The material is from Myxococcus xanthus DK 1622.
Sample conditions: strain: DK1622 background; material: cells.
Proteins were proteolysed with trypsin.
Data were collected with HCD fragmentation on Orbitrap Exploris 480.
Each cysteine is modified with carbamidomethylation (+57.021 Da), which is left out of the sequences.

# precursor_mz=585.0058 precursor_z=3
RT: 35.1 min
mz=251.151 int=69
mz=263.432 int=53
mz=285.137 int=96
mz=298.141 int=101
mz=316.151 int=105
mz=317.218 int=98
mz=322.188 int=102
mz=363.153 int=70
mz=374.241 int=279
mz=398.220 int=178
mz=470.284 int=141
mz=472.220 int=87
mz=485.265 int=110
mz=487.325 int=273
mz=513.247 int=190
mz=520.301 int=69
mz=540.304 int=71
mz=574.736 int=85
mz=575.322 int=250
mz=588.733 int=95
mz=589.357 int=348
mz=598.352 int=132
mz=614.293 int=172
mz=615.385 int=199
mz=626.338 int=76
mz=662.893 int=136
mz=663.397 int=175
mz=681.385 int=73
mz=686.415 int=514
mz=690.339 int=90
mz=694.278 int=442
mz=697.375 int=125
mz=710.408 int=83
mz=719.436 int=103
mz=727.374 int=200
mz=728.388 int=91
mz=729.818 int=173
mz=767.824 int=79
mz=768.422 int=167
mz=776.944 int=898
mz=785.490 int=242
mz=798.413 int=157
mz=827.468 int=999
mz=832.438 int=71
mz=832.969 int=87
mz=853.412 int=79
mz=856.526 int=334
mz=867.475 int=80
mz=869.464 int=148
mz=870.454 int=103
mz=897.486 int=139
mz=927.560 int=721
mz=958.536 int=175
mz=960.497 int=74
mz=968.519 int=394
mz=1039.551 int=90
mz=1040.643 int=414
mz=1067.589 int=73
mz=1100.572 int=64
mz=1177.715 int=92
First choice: VTDIFHLAAVAQLGVAK
Estimated confidence: 0.99
Other candidates: -
Mods: none
Formula: C81H133N21O22
Error: +1.2 ppm
Intensity explained: 67%
Protein match: Thioester reductase (TE) domain-containing protein (MXAN_3020, Q1D7Z4)
Residues: 89-105
Order not fixed by the main ion series: A16-K17
Assignments: internal HL = 251.15 | internal FH = 285.14 | b3-H2O = 298.14 | b3 = 316.15 | y3 = 317.22 | internal HLA = 322.19 | y4 = 374.24 | internal IFH = 398.22 | y5 = 487.33 | internal DIFH = 513.25 | y12^2 = 589.36 | y6-NH3 = 598.35 | y6 = 615.39 | y13^2 = 662.89 | y13^2 isotope = 663.40 | b13-H2O^2 = 681.39 | y7 = 686.42 | y14^2 = 719.44 | b15^2 = 768.42 | y15^2 = 776.94 | y8 = 785.49 | y16^2 = 827.47 | y9 = 856.53 | b8 = 897.49 | y10 = 927.56 | b9 = 968.52 | y11 = 1040.64 | b10 = 1067.59 | y12 = 1177.72